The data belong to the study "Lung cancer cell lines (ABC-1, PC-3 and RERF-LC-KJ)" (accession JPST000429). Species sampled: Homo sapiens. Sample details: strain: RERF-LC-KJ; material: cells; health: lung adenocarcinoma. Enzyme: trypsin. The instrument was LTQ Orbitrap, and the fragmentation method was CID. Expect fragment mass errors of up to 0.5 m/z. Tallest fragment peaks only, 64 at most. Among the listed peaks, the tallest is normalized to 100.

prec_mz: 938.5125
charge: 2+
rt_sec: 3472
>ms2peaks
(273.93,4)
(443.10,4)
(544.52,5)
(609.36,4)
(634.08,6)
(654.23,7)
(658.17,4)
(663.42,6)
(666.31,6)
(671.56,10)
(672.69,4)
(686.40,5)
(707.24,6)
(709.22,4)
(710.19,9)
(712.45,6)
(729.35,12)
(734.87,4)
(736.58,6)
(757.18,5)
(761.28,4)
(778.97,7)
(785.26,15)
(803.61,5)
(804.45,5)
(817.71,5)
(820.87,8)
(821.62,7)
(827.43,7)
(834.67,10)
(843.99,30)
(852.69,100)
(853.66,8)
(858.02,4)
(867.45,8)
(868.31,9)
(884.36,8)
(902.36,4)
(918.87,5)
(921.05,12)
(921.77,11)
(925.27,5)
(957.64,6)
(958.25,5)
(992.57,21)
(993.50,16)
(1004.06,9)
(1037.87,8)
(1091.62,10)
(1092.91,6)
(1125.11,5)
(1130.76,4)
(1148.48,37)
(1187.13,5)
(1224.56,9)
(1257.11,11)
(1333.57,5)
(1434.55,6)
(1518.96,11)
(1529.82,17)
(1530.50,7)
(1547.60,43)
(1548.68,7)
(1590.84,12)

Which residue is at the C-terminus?
It is glycine (G).

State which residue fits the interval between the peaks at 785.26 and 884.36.
The interval measures 99.10 and matches valine (V), residue mass 99.07.

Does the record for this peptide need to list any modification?
No, none.

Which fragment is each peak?
671.56 → y(6)
992.57 → y(9)
1091.62 → y(10)
1148.48 → y(11)
785.26 → b(8)
884.36 → b(9)
1333.57 → b(13)
1434.55 → b(14)
1547.60 → b(15)
852.69 → b(16)^2+
654.23 → y(6)-NH3
710.19 → b(7)-H2O
867.45 → b(9)-NH3
1529.82 → b(15)-H2O
757.18 → a(8)
672.69 → y(6) 13C
993.50 → y(9) 13C

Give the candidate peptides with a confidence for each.
VNNSSLIGVGYTQTLRPG
Match probability: 0.90